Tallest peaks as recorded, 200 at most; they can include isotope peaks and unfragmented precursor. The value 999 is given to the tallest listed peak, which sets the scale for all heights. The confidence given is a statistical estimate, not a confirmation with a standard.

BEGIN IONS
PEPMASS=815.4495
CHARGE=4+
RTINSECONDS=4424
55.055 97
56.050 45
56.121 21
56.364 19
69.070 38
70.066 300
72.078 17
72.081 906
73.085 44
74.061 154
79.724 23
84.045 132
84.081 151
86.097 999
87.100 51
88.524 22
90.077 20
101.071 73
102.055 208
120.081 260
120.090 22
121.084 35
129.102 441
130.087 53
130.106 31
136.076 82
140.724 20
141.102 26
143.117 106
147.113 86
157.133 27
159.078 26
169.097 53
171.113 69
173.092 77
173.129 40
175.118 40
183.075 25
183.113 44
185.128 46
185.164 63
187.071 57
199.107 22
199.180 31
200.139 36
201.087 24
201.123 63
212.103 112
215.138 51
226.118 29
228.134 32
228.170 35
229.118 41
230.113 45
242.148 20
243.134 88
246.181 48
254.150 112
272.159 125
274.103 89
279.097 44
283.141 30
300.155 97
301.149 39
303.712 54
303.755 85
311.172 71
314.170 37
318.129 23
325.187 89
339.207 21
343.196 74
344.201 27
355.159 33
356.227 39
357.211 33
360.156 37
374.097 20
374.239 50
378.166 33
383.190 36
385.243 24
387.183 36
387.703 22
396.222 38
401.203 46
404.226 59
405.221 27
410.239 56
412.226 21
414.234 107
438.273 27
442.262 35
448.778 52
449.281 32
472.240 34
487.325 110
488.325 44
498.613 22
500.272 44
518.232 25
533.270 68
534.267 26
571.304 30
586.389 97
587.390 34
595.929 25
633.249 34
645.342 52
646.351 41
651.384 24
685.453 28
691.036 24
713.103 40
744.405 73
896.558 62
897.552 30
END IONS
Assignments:
147.113,y1 +K
74.061,y1^2
246.181,y2 +V
374.239,y3 +Q
487.325,y4 +L
586.389,y5 +V
685.453,y6 +V
896.558,y8 +PN
448.778,y8^2
228.170,b2 +KV
645.342,b6
744.405,b7 +V
129.102,y1-18
130.087,y1-17
356.227,y3-18
357.211,y3-17
314.170,b6-18^2
143.117,internal AV-28
157.133,internal IA-28
159.078,internal GE-28
171.113,internal AV
173.092,internal TA
173.129,internal VT-28
183.075,internal EA-18
183.113,internal VT-18
185.128,internal IA
187.071,internal GE
199.107,internal TP
200.139,internal QV-28
201.087,internal EA
201.123,internal VT
212.103,internal PN
215.138,internal EL-28
228.134,internal QV
229.118,internal VE
230.113,internal TQ
242.148,internal LQ
243.134,internal EL
254.150,internal AVT-18
272.159,internal AVT
274.103,internal ESG
300.155,internal GEL
311.172,internal PNV
318.129,internal TES
343.196,internal AVTA
360.156,internal FTE-18
378.166,internal FTE
385.243,internal IAVT
401.203,internal TAVE
410.239,internal PNVV
651.384,internal PNVVLQ
70.066,Imm-P
72.081,Imm-V
84.045,Imm-E-18
84.081,Imm-K-17
86.097,Imm-L/I
101.071,Imm-Q
102.055,Imm-E
120.081,Imm-F
73.085,Imm-V 13C
87.100,Imm-L/I 13C
121.084,Imm-F 13C
130.106,y1-18 13C
344.201,internal AVTA 13C
449.281,y8^2 13C
488.325,y4 13C
587.390,y5 13C
646.351,b6 13C
Candidate: KVGMTQVFTESGELIAVTAVEATPNVVLQVK (prob. 90%)
PTMs: none | Matched intensity: 78% | Order taken from the database: K1-V2, G3-Q6, F8-T23, P24-N25

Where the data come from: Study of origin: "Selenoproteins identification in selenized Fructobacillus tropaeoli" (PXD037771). The sample was prepared from Fructobacillus tropaeoli. Enzyme used for proteolysis: trypsin. The instrument was Q Exactive HF, and the fragmentation method was HCD.